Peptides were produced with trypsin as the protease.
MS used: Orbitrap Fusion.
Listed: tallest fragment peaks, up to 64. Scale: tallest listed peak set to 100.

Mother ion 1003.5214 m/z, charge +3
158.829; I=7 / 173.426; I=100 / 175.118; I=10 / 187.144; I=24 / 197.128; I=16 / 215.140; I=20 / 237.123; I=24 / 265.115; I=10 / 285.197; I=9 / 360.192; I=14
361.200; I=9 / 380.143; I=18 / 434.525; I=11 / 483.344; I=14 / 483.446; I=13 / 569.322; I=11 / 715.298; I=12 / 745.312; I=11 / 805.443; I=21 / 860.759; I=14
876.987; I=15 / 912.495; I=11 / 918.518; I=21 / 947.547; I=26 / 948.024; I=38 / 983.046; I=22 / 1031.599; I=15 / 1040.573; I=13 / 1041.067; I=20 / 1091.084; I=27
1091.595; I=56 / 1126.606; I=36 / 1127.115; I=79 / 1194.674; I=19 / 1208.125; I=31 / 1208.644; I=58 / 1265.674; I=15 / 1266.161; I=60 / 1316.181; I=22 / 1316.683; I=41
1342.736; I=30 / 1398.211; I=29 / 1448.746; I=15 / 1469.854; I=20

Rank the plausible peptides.
1) ITYTDYATDAPEVVKFYLLNTSGTVVK (near certain, 99%)

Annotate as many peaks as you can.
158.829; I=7 [unknown] / 173.426; I=100 [unknown] / 175.118; I=10 [unknown] / 187.144; I=24 [a2] / 197.128; I=16 [b2-H2O] / 215.140; I=20 [b2] / 237.123; I=24 [unknown] / 265.115; I=10 [unknown] / 285.197; I=9 [unknown] / 360.192; I=14 [b3-H2O]
361.200; I=9 [unknown] / 380.143; I=18 [internal YTD] / 434.525; I=11 [unknown] / 483.344; I=14 [unknown] / 483.446; I=13 [unknown] / 569.322; I=11 [unknown] / 715.298; I=12 [unknown] / 745.312; I=11 [unknown] / 805.443; I=21 [y8] / 860.759; I=14 [unknown]
876.987; I=15 [unknown] / 912.495; I=11 [unknown] / 918.518; I=21 [y9] / 947.547; I=26 [y17++] / 948.024; I=38 [unknown] / 983.046; I=22 [y18++] / 1031.599; I=15 [y10] / 1040.573; I=13 [y19++] / 1041.067; I=20 [y19++ isotope] / 1091.084; I=27 [y20++]
1091.595; I=56 [y20++ isotope] / 1126.606; I=36 [y21++] / 1127.115; I=79 [y21++ isotope] / 1194.674; I=19 [y11] / 1208.125; I=31 [y22++] / 1208.644; I=58 [unknown] / 1265.674; I=15 [y23++] / 1266.161; I=60 [unknown] / 1316.181; I=22 [y24++] / 1316.683; I=41 [y24++ isotope]
1342.736; I=30 [unknown] / 1398.211; I=29 [unknown] / 1448.746; I=15 [unknown] / 1469.854; I=20 [y13]

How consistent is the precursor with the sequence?
Error in ppm: -0.2 (calculated m/z 1003.5216).